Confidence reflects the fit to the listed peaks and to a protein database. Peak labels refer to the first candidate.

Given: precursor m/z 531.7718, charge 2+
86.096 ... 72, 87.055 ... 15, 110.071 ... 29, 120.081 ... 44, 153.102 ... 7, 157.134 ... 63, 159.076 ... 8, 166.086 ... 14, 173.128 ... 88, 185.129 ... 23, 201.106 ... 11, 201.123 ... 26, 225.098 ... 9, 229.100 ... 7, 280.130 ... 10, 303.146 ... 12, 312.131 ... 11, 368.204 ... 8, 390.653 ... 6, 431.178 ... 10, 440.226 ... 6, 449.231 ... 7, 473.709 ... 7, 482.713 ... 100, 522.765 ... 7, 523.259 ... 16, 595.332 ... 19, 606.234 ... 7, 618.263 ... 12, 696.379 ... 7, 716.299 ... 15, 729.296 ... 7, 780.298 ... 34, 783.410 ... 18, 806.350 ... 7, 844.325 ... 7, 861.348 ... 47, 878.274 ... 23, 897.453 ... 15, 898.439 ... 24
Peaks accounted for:
* 166.09 = y1 +F
* 280.13 = y2 +N
* 368.20 = b3 +NPR
* 595.33 = b5 +VQ
* 696.38 = b6 +T
* 783.41 = b7 +S
* 897.45 = b8 +N
* 449.23 = b8^2+
* 440.23 = b8-18^2+
* 87.06 = a1
* 522.77 = p-18^2+
* 523.26 = p-17^2+
* 120.08 = immonium F
Interpretation: NPRVQTSNF, very high
Modified residues: none
Formula: C45H71N15O15
Error: +3.4 ppm
Intensity explained: 22%
Observed mass: 1061.529 Da
Residues the ladder does not order: N1-R3, V4-Q5

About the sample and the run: The sample was prepared from Homo sapiens. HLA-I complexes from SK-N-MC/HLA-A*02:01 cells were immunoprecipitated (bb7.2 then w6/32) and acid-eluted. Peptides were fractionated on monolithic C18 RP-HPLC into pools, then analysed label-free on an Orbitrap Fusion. Conditions of this sample: run type: fraction series; strain: SK-N-MC expressing HLA-A*02:01; material: cells; health: Ewing sarcoma; treatment: interferon gamma; dose: 100 IU/mL; time: 24 h; extract: HLA class I peptides (bb7.2 immunoprecipitation); fraction: 2. No enzymatic digestion preceded the measurement of these peptides. The fragmentation method was HCD, and the measurements were made on Orbitrap Fusion.